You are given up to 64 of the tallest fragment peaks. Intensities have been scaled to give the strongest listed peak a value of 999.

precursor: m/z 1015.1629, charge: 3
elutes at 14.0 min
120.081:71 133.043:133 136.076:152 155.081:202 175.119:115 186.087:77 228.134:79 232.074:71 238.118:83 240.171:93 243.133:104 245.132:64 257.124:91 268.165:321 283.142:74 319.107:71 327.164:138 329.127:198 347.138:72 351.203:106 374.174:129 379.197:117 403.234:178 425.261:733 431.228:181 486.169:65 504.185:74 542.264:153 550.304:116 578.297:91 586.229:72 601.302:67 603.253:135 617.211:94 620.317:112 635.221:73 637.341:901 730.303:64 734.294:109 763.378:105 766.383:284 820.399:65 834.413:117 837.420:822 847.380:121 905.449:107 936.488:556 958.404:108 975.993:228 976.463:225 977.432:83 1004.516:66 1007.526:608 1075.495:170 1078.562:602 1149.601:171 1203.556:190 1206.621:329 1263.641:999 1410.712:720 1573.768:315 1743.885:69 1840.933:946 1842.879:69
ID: VSC[Carbamidomethyl]AGQMLEVQPGLYFGGAAAVAEPDHLR
Reliability: near certain
PTMs: carbamidomethylation on C3
Chemical formula: C133H207N37O41S2
Calculated monoisotopic mass: 3042.4692 Da
Precursor error: -0.8 ppm
Explained intensity: 84%
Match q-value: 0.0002
Order not fixed by the main ion series: V1-C3, A4-Q6, E9-V10, G13-L14, P25-D26, H27-L28
Interpreted peaks:
120.081:71 [imm(F)] 133.043:133 [imm(C(cam))] 136.076:152 [imm(Y)] 155.081:202 [internal PG] 175.119:115 [y1] 186.087:77 [internal GQ] 228.134:79 [internal VQ] 232.074:71 [internal C[Carbamidomethyl]A] 238.118:83 [unknown] 240.171:93 [unknown] 243.133:104 [internal LE] 245.132:64 [internal ML] 257.124:91 [internal AGQ] 268.165:321 [internal PGL] 283.142:74 [internal QPG] 319.107:71 [internal SC[Carbamidomethyl]A] 327.164:138 [unknown] 329.127:198 [b3-H2O] 347.138:72 [b3] 351.203:106 [unknown] 374.174:129 [internal MLE] 379.197:117 [unknown] 403.234:178 [unknown] 425.261:733 [y3] 431.228:181 [internal PGLY] 486.169:65 [unknown] 504.185:74 [unknown] 542.264:153 [unknown] 550.304:116 [unknown] 578.297:91 [internal PGLYF] 586.229:72 [b6-NH3] 601.302:67 [unknown] 603.253:135 [b6] 617.211:94 [unknown] 620.317:112 [y5-NH3] 635.221:73 [unknown] 637.341:901 [y5] 730.303:64 [unknown] 734.294:109 [b7] 763.378:105 [unknown] 766.383:284 [y6] 820.399:65 [y7-NH3] 834.413:117 [unknown] 837.420:822 [y7] 847.380:121 [b8] 905.449:107 [unknown] 936.488:556 [y8] 958.404:108 [b9-H2O] 975.993:228 [y19-H2O 2+] 976.463:225 [unknown] 977.432:83 [unknown] 1004.516:66 [unknown] 1007.526:608 [y9] 1075.495:170 [b10] 1078.562:602 [y10] 1149.601:171 [y11] 1203.556:190 [b11] 1206.621:329 [y12] 1263.641:999 [y13] 1410.712:720 [y14] 1573.768:315 [y15] 1743.885:69 [y17] 1840.933:946 [y18] 1842.879:69 [unknown]

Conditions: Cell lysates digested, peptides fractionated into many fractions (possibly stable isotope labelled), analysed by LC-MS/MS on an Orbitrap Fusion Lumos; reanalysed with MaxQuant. Conditions of this sample: material: cells. Digested with trypsin. Acquisition was done on Orbitrap Fusion Lumos.